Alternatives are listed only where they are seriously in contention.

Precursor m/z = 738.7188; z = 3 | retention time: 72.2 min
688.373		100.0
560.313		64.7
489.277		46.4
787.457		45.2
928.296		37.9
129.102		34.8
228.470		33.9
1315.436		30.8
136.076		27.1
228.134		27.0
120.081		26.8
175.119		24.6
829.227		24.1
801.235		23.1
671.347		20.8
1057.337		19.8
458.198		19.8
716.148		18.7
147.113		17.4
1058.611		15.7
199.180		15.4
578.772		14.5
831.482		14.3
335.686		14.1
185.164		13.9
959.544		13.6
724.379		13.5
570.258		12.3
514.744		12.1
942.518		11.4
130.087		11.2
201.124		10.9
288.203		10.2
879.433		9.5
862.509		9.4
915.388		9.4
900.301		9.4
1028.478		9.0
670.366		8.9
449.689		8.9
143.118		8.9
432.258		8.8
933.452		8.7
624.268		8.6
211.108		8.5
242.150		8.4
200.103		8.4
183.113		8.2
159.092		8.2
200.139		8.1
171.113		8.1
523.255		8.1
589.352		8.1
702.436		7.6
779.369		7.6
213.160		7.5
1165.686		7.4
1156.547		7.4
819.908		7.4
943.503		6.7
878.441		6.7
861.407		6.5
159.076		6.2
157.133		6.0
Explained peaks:
y1 +K	147.113
y5	589.352
y6 +L	702.436
y7 +E	831.482
y8 +Q	959.544
y9 +V	1058.611
b5	624.268
b7 +YQ	915.388
b7^2	458.198
b8 +L	1028.478
b8^2	514.744
b9 +Q	1156.547
b9^2	578.772
y1-18	129.102
y1-17	130.087
y8-17	942.518
b7-17^2	449.689
b9-17^2	570.258
immonium Y	136.076
First choice: KENDHYQLQVQELTDLLK (near certain)
Chemical formula: C97H156N26O33; Calculated monoisotopic mass: 2213.1328 Da; Matched intensity: 24%; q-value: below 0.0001; Protein's organism: Homo sapiens; Stretches of unproven order: K1-H5, Y6-Q7, T14-L17

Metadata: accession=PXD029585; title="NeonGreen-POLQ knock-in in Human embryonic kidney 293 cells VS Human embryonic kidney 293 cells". Source species: Homo sapiens. Experimental condition: strain: HEK-293T; material: nuclear extract; extract: mNeonGreen-Trap immunoprecipitation. The enzyme used for digestion was trypsin. MS2 spectra: HCD, acquired on Orbitrap Exploris 480.